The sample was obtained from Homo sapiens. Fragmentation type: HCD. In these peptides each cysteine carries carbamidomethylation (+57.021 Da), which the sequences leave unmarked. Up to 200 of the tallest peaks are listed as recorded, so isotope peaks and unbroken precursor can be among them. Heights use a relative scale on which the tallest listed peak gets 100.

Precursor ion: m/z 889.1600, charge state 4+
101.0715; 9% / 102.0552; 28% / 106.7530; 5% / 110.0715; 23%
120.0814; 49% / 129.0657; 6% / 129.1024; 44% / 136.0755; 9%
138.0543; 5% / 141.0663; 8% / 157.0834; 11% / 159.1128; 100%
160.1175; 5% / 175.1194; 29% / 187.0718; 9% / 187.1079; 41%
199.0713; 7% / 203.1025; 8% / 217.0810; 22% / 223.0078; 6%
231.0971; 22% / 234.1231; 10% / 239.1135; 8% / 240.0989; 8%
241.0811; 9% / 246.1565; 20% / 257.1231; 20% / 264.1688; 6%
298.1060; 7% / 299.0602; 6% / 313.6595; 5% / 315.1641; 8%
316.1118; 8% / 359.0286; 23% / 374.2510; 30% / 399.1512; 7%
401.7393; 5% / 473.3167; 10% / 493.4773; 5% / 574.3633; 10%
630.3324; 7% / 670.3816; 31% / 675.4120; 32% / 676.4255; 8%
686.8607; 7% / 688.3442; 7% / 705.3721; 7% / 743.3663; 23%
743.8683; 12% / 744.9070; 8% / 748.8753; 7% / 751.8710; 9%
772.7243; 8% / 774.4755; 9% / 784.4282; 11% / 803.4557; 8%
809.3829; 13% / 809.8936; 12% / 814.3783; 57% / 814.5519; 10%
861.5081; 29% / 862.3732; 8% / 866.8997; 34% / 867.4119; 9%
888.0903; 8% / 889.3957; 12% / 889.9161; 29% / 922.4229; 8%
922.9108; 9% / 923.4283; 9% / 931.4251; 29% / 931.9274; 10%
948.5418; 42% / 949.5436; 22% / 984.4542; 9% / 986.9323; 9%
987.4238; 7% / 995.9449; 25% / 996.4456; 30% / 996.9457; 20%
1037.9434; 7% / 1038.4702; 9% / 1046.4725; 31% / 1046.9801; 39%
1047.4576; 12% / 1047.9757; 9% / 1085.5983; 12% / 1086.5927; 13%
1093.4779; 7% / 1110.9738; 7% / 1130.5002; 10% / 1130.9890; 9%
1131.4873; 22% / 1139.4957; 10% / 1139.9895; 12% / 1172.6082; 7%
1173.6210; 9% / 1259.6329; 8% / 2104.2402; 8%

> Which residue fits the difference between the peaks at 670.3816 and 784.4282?
A residue mass of 114.0429, that of asparagine (N), matches the observed gap of 114.0466.

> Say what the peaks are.
imm Q = 101.0715, imm E = 102.0552, imm H = 110.0715, imm F = 120.0814, a2+ = 159.1128, a2+ isotope = 160.1175, y1+ = 175.1194, int EG = 187.0718, b2+ = 187.1079, int SE-H2O = 199.0713, int TT = 203.1025, int SE = 217.0810, int ET = 231.0971, y2+ = 246.1565, int QQ = 257.1231, b3+ = 315.1641, int EEG = 316.1118, y3+ = 374.2510, y4+ = 473.3167, y5+ = 574.3633, y12++ = 630.3324, b6+ = 670.3816, y6+ = 675.4120, y14-NH3++ = 743.3663, y14-NH3++ isotope = 743.8683, y14++ = 751.8710, y7+ = 774.4755, b7+ = 784.4282, y15++ = 809.3829, y8+ = 861.5081, y16++ = 866.8997, y17-H2O++ = 922.4229, y17-NH3++ = 922.9108, y17++ = 931.4251, y17++ isotope = 931.9274, y9+ = 948.5418, y9+ isotope = 949.5436, y18-H2O++ = 986.9323, y18++ = 995.9449, y18++ isotope = 996.4456, y18++ 2nd isotope = 996.9457, y19-NH3++ = 1037.9434, y19++ = 1046.4725, y19++ isotope = 1046.9801, y10+ = 1085.5983, y10+ isotope = 1086.5927, y20++ = 1110.9738, y21-H2O++ = 1130.5002, y21++ = 1139.4957, y21++ isotope = 1139.9895, y11+ = 1172.6082, y11+ isotope = 1173.6210

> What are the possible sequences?
SVQQKVNFSEEGETEEDDQDSSHSSVTTVKAR
Est. probability: 99%
Close rivals: none found

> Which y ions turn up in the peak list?
y1, y2, y3, y4, y5, y6, y7, y8, y9, y10, y11, y12, y14, y15, y16, y17, y18, y19, y20 and y21.

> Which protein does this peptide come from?
Torsin-1A-interacting protein 1 (TOR1AIP1, Q5JTV8), residues 207 to 238.

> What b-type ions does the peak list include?
b2, b3, b6 and b7.

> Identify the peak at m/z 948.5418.
The ion observed at m/z 948.5418 is y9+. It represents the last 9 residues (SSVTTVKAR), charge 1+.